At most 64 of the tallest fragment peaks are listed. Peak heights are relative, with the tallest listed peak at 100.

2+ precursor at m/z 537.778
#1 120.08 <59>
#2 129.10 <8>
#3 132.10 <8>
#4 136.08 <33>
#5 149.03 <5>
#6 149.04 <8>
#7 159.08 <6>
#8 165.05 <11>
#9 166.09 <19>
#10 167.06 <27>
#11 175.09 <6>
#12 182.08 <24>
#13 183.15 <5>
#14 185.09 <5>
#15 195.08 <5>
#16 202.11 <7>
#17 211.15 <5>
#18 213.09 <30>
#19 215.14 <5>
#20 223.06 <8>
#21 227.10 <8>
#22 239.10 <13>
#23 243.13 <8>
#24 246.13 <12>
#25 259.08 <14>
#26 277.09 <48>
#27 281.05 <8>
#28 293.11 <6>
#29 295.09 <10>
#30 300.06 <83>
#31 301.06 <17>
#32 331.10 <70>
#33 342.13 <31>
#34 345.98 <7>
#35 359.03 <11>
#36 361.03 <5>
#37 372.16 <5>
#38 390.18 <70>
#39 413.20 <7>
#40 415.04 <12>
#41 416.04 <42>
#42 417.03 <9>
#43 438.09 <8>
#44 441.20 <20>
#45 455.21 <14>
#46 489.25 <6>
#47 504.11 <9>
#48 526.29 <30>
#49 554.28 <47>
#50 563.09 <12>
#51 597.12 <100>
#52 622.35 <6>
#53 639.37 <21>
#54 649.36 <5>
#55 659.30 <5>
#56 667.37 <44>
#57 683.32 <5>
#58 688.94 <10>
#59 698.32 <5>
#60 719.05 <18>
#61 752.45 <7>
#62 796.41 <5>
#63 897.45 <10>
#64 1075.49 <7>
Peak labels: {"y2-H2O": 277.09, "b5": 554.28, "b6": 667.37, "internal PED": 342.13, "a5": 526.29, "a6": 639.37, "internal PEDV": 441.20, "b4": 455.21, "y8-CH4SO": 897.45, "y2": 295.09, "b6-H2O": 649.36, "b2": 211.15, "a2": 183.15}
Possible peptides:
- LPEDVLLEM(ox) - 0.99
Matched intensity: 25%
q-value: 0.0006
From protein: Unconventional myosin-XIX (MYO19, Q96H55)
Protein's organism: Homo sapiens
Measured neutral mass: 1073.541 Da

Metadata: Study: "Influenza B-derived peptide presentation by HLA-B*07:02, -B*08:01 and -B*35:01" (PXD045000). Species sampled: Homo sapiens. Conditions of this sample: strain: C1R.B*35:01; material: B-lymphoblastoid cells; genotype: transfected with HLA-B*35:01; treatment: uninfected; extract: HLA class I peptides immunopurified with W6/32 antibody; fraction: pool 5. These peptides were analyzed without prior protease digestion. Source instrument: Q Exactive.